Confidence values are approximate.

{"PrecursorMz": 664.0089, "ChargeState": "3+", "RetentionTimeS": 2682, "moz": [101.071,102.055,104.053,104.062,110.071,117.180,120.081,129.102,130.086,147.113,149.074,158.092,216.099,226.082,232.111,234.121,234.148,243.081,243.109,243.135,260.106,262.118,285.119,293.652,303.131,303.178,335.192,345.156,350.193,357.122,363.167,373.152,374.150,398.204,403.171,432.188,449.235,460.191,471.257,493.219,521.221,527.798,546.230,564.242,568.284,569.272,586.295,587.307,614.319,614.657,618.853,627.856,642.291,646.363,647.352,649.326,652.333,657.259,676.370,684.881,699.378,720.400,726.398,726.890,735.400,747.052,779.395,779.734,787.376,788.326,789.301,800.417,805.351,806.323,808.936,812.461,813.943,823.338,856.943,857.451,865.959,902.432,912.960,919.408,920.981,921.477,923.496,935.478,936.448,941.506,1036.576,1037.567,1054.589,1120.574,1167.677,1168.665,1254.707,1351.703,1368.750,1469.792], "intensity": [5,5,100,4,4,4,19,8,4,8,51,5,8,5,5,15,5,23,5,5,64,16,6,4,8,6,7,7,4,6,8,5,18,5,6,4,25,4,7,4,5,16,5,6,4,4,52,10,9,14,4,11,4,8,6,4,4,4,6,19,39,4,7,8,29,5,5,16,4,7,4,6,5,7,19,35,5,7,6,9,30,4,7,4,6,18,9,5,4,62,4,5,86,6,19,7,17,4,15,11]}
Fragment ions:
- 104.053: imm M
- 1054.589: y9
- 260.106: b2
- 941.506: y8
- 586.295: y5
- 699.378: y6
- 812.461: y7
- 865.959: y15²⁺
- 735.400: y13²⁺
- 449.235: y4
- 243.081: b2-NH3
- 120.081: imm F
- 1167.677: y10
- 684.881: y12²⁺
- 808.936: y14²⁺
- 921.477: y16-NH3²⁺
- 374.150: b3
- 1254.707: y11
- 262.118: internal NF
- 527.798: y9²⁺
- 1368.750: y12
- 627.856: y11²⁺
- 1469.792: y13
- 857.451: y15-NH3²⁺
- 923.496: y8-H2O
- 363.167: internal NFT
- 147.113: y1
- 726.890: y13-NH3²⁺
- 216.099: internal TN
- 129.102: y1-H2O
- 303.131: internal TNS
- 335.192: y3
- 726.398: y13-H2O²⁺
- 823.338: b7
- 345.156: internal NFT-H2O
- 471.257: y8²⁺
- 676.370: y12-NH3²⁺
- 800.417: y14-NH3²⁺
- 285.119: internal TNS-H2O
- 920.981: y16-H2O²⁺
- 357.122: b3-NH3
- 1037.567: y9-NH3
- 243.109: internal QN
- 102.055: imm E
- 232.111: a2
- 243.135: internal IE
- 521.221: b4
- 101.071: imm Q
- 110.071: imm H
- 350.193: y6²⁺
- 293.652: y5²⁺
- 1036.576: y9-H2O
- 568.284: y5-H2O
- 493.219: a4
- 130.086: y1-NH3
- 618.853: y11-H2O²⁺
- 569.272: y5-NH3
Ranking:
1. MQNFTNSIIELLHNTSK: 99%
PTMs: none; Monoisotopic mass: 1988.9990 Da; Mass error: +3.0 ppm; Share of listed intensity explained: 76%; Protein: histidine kinase (Celly_2659, F0R9Y1); Taxon: Cellulophaga lytica; Precursor neutral mass: 1989.005 Da

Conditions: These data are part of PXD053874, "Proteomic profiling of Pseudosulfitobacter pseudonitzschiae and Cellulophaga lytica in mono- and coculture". The study covers Cellulophaga lytica and Pseudosulfitobacter pseudonitzschiae. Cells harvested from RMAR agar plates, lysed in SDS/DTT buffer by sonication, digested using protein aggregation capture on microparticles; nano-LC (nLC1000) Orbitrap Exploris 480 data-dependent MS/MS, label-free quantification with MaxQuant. The digest was prepared with trypsin. Spectra were acquired by HCD fragmentation; the instrument was Orbitrap Exploris 480.